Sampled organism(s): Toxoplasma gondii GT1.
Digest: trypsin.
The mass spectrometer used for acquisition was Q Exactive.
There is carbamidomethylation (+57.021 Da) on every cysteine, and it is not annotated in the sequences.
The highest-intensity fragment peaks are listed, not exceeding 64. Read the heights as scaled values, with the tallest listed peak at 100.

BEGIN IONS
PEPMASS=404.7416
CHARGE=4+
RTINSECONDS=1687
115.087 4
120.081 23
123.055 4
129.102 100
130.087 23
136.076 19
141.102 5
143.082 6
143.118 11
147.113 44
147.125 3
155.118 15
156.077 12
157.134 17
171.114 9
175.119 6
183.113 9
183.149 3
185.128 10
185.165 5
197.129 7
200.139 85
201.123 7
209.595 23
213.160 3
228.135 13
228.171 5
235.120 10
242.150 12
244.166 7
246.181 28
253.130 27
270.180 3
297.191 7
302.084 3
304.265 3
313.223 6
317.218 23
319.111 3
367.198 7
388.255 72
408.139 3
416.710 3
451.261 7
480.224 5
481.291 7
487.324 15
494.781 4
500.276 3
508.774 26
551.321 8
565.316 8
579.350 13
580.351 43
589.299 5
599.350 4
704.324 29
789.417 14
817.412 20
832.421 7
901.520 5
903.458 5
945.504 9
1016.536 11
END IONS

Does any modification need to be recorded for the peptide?
None to report.

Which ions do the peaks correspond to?
y1: 147.113
y2: 246.181
y3: 317.218
y4: 388.255
y5: 487.324
y5^2: 244.166
b2: 185.128
b3: 313.223
b8: 901.520
b8^2: 451.261
b9: 1016.536
b9^2: 508.774
b10^2: 565.316
y1-18: 129.102
y1-17: 130.087
y2-18: 228.171
b4-17^2: 197.129
a2: 157.134
int(VAA): 242.150
int(AKP): 297.191
int(YED): 408.139
int(PAKYE): 589.299
int(PAKYED): 704.324
immonium Y: 136.076

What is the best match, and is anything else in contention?
LAKPAKYEDIVAAVK (prob. 99%)